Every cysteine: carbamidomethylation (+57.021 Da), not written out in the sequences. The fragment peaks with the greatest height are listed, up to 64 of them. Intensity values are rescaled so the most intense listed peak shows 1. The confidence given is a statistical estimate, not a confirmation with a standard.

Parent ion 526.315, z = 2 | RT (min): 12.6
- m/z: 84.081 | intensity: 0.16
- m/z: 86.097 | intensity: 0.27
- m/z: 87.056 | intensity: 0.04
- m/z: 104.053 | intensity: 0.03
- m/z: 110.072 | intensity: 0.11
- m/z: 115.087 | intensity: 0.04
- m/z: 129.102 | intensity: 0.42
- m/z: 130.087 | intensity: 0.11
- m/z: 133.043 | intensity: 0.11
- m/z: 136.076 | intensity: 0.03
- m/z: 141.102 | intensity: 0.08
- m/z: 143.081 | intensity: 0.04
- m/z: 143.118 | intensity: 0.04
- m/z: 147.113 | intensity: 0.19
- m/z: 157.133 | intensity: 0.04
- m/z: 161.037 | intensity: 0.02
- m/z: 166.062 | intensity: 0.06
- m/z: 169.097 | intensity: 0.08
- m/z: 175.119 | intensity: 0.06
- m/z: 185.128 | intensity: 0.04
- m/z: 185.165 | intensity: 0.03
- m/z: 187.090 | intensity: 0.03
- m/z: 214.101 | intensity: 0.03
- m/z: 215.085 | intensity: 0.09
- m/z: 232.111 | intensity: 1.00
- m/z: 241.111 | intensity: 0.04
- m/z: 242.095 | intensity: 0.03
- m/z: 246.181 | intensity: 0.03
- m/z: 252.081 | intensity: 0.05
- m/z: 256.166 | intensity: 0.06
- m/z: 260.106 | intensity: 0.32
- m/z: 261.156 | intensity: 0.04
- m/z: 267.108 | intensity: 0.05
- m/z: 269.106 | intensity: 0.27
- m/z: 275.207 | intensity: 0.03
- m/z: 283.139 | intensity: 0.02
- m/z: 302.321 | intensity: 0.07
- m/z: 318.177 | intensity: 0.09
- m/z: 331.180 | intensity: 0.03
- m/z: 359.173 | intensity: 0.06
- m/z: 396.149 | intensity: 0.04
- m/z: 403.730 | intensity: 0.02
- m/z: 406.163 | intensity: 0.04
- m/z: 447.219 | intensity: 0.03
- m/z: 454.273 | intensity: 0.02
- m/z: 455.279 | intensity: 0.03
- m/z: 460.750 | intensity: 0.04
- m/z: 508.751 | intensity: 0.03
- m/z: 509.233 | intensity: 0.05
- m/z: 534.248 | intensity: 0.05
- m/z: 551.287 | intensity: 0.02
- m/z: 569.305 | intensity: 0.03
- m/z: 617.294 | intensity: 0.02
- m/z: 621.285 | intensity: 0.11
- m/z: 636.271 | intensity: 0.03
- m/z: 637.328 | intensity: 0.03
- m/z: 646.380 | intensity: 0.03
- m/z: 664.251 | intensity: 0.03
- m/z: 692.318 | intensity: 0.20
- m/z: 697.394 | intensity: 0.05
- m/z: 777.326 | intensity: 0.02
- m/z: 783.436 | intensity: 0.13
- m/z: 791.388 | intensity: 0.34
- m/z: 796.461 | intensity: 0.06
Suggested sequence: AALVKDHAVK
Confidence in the match: secure, 99%
Calculated mass: 1050.6186 Da | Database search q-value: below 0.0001
Marked peaks: immonium K-NH3 (84.081); immonium L/I (86.097); immonium H (110.072); a(2)+ (115.087); y(1)-H2O+ (129.102); y(1)-NH3+ (130.087); b(2)+ (143.081); y(1)+ (147.113); y(2)+ (246.181); b(3)+ (256.166); b(8)++ (403.730); y(4)+ (454.273); y(8)++ (455.279); y(5)-H2O+ (551.287); y(5)+ (569.305); y(6)+ (697.394); y(7)+ (796.461)
Looks chimeric with: CVVASSEGNK (2+, m/z 525.75): b(2)+ (260.106); y(2)+ (261.156); y(3)+ (318.177); b(3)+ (359.173); y(4)+ (447.219); y(5)+ (534.248); y(6)+ (621.285); y(7)+ (692.318); y(8)+ (791.388)

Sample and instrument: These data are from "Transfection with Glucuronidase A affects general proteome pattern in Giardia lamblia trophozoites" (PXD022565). Biological source: Giardia duodenalis assemblage B. Conditions of this sample: strain: WBC6; material: trophozoites; genotype: wild type (untransfected); medium: modified TYI-S-33. Digestion of the proteins employed trypsin. Mass spectrometer Q Exactive HF, fragmentation HCD.